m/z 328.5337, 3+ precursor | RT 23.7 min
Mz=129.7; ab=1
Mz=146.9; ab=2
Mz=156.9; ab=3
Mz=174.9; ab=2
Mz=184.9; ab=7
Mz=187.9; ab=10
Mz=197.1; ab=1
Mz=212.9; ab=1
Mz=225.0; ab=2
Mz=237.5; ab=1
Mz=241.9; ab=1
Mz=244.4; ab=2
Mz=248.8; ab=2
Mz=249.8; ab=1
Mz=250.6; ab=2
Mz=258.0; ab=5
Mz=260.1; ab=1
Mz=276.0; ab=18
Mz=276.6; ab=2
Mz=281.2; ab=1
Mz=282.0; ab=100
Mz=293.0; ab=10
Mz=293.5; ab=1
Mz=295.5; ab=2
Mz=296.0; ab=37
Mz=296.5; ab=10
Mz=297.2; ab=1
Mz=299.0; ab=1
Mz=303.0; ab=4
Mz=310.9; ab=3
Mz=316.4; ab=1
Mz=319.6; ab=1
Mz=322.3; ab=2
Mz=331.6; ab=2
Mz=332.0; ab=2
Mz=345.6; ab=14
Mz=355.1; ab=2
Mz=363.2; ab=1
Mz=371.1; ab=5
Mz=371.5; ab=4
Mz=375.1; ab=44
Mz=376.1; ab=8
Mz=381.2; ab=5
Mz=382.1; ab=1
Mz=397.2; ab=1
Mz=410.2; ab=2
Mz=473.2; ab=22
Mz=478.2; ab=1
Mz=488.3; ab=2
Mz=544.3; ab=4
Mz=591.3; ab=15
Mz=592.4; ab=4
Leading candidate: EIRPIVEK
Reliability: 99%
Calculated mass: 982.5811 Da; Explained intensity: 44%
Annotation:
y3: 375.1
b5-18^2: 296.0
y2: 276.0
b5-18: 591.3
b6-18^2: 345.6
y5^2: 293.0
y3^2: 187.9
y3+i: 376.1
b3-18: 381.2
b5-18+i: 592.4
y4: 488.3
b3-18+i: 382.1

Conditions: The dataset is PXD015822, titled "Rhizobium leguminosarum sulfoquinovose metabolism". The sample was prepared from Rhizobium cf. leguminosarum. The sample: material: whole cell lysate; treatment: sulfoquinovose. Enzyme used for proteolysis: trypsin. Peptides were fragmented with CID and the spectra were recorded on LTQ Orbitrap Elite. Expect fragment mass errors of up to 0.5 m/z.